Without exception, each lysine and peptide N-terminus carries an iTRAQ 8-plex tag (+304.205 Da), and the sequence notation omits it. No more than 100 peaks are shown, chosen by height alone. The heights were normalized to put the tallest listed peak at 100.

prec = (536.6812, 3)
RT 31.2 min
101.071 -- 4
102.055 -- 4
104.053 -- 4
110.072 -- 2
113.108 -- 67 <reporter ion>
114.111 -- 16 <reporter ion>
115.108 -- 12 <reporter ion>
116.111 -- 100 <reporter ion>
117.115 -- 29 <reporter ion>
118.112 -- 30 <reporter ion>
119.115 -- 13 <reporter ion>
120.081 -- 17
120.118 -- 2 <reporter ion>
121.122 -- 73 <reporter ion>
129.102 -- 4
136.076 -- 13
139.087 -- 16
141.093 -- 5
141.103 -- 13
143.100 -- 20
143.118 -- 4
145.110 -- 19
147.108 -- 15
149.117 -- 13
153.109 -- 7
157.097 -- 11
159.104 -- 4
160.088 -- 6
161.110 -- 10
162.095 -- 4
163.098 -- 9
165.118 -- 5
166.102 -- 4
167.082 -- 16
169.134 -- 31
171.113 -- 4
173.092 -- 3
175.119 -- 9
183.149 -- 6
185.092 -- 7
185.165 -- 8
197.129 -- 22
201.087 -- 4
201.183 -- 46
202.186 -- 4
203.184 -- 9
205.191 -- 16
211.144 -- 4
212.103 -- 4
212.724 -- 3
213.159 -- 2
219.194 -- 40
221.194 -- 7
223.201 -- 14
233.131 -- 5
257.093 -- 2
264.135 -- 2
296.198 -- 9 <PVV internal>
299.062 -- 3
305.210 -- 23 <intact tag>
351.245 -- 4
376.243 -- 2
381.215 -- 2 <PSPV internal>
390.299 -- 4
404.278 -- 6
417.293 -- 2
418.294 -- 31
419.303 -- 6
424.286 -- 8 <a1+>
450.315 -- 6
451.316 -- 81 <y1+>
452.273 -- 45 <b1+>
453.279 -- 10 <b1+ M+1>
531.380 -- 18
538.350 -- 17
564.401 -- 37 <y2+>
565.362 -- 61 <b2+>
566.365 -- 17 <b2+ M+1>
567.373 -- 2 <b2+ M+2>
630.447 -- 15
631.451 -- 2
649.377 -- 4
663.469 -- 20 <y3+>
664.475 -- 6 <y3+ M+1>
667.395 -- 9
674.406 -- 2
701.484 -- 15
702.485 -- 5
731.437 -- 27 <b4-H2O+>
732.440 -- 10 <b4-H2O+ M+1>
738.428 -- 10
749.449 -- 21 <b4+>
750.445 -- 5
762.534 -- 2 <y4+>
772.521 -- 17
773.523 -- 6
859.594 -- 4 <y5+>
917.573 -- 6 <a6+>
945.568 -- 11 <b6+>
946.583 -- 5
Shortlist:
1. FLPSPVVIK - 99%
Chemical formula: C64[13C]14H130N16[15N]2O17; Monoisotopic mass: 1607.0272 Da; Error: -3.4 ppm; Cleavages seen: 7 of 8; Residues whose order the peaks leave open: P3-S4

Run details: organism=Acanthochromis polyacanthus. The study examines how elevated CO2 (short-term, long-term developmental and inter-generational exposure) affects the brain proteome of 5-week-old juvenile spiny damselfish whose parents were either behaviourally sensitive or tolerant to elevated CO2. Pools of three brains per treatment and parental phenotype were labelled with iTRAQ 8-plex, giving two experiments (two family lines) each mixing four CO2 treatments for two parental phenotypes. The sample: material: whole brain; time: juvenile, 5 weeks old; extract: protein, tryptic peptides, SCX fractionated; mixed channels: control and elevated CO2 (short-term, long-term, inter-generational) for sensitive and tolerant parental phenotypes. Digestion of the proteins employed trypsin. Run on Q Exactive HF.